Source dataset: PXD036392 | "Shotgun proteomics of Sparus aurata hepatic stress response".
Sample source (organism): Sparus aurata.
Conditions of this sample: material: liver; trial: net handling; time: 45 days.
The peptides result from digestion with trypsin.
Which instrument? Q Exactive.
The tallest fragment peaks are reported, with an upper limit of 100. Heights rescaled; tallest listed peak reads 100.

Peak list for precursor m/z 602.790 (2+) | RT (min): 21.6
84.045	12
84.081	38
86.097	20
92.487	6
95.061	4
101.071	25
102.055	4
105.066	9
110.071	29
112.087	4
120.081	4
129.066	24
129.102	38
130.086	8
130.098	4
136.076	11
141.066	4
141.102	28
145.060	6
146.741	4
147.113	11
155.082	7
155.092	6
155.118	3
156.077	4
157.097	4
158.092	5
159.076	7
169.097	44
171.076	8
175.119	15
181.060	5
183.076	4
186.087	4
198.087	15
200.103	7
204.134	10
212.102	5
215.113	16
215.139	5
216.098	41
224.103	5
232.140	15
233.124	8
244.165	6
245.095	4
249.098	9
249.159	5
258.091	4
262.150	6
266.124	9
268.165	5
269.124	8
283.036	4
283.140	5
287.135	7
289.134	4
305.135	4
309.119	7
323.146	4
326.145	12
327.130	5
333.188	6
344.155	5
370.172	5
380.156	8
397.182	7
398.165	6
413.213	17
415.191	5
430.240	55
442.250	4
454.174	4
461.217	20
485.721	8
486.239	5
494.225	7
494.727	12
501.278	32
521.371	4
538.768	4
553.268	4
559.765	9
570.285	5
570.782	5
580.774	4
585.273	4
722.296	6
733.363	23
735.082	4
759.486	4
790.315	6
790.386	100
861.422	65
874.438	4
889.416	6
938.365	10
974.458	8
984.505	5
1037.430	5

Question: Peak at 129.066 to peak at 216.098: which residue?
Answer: The gap amounts to 87.032; the matching residue is serine (S) at residue mass 87.032.

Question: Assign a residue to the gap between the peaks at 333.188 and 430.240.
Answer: It works out to 97.052, which fits proline (P) (residue mass 97.053).

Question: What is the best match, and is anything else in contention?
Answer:
#1 GASQAGMTAPGTR, high

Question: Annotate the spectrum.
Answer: y1 (175.12), y3 (333.19), y4 (430.24), y5 (501.28), y7 (733.36), y8 (790.39), y9 (861.42), b2 (129.07), b3 (216.10), b4 (344.16), b5 (415.19), y1-NH3 (158.09), y4-NH3 (413.21), y10-H2O++ (486.24), b3-H2O (198.09), b4-H2O (326.15), b4-NH3 (327.13), b5-H2O (397.18), b5-NH3 (398.17), a2 (101.07), int(AS-H2O) (141.07), int(AP-CO) (141.10), int(PG) (155.08), int(AS) (159.08), int(AP) (169.10), int(QA) (200.10), int(ASQ-H2O) (269.12), int(ASQ) (287.14), imm. Q-NH3 (84.05), imm. R-NH3 (112.09)

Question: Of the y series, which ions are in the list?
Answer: y1, y3, y4, y5, y7, y8 and y9.

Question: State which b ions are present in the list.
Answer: b2, b3, b4 and b5.

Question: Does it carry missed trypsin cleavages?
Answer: No.